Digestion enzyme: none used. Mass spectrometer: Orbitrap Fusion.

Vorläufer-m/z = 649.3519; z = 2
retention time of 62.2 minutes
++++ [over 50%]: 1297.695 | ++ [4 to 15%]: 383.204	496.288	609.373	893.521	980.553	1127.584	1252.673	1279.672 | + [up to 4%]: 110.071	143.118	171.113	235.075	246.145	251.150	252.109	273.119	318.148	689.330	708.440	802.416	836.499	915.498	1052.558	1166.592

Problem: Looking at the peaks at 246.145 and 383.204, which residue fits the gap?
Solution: Subtraction gives 137.059, which matches the residue mass of histidine (H) (137.059).

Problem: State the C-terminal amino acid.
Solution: Leucine or isoleucine, written L/I.

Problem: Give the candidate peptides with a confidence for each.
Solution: GLM[Oxidation]SGQVIIHNI, probability 0.99

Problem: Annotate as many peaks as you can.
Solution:
246.145: y2
383.204: y3
496.288: y4
609.373: y5
708.440: y6
836.499: y7
893.521: y8
980.553: y9
1127.584: y10
171.113: b2
318.148: b3
689.330: b7
802.416: b8
915.498: b9
1052.558: b10
1166.592: b11
143.118: a2
1297.695: precursor
273.119: internal SGQ
110.071: immonium H